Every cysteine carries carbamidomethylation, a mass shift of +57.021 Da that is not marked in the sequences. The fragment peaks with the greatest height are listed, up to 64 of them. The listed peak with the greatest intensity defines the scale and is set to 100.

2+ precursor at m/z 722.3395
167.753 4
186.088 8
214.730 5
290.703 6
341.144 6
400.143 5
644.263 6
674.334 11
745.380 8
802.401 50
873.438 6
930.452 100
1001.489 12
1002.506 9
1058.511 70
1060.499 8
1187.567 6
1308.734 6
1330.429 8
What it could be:
#1 AGGAEGAGAGAGGAWQR | 99%
Mods: none; Formula: C59H90N22O21; Protein: peptidylamidoglycolate lyase (LOC113501766, A0A7E5WED5); Location: 402-418; Observed mass: 1442.664 Da
Ion assignments: 674.334 -> y_6+, 745.380 -> y_7+, 802.401 -> y_8+, 873.438 -> y_9+, 930.452 -> y_10+, 1001.489 -> y_11+, 1058.511 -> y_12+, 1187.567 -> y_13+, 186.088 -> b_3+

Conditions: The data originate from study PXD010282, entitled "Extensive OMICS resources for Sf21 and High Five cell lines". The study's record names Spodoptera frugiperda and Trichoplusia ni. The sample: strain: High Five; material: cells; extract: tryptic peptides, high pH reversed-phase prefractionated; method: MaxQuant Andromeda peak list, HCD FTMS. Digestion of the proteins employed trypsin. Peaks come from MaxQuant's processed lists, in which most multiply charged fragments are given as 1+.